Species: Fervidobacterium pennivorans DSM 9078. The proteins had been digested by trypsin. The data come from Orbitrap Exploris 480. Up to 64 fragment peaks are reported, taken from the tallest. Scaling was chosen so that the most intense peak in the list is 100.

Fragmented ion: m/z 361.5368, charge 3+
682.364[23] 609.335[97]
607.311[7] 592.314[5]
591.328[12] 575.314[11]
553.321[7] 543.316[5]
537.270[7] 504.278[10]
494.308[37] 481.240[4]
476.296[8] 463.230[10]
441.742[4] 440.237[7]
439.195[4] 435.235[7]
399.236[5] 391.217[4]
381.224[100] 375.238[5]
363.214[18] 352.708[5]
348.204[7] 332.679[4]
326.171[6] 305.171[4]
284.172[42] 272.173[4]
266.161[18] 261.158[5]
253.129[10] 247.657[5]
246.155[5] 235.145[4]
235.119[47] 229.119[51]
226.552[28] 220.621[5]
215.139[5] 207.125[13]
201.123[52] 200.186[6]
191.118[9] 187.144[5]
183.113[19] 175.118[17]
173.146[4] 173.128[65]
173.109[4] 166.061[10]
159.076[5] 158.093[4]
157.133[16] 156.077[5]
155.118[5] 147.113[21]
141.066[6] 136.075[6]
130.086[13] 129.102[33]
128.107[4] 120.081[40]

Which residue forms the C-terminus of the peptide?
Arginine, symbol R.

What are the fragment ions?
175.118 is y1 | 440.237 is y3 | 220.621 is y3^2 | 553.321 is y4 | 682.364 is y5 | 391.217 is y6^2 | 441.742 is y7^2 | 201.123 is b2 | 158.093 is y1-NH3 | 332.679 is y5-H2O^2 | 183.113 is b2-H2O | 173.128 is a2

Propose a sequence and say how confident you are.
SLTVELHQR (secure)

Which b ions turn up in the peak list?
b2.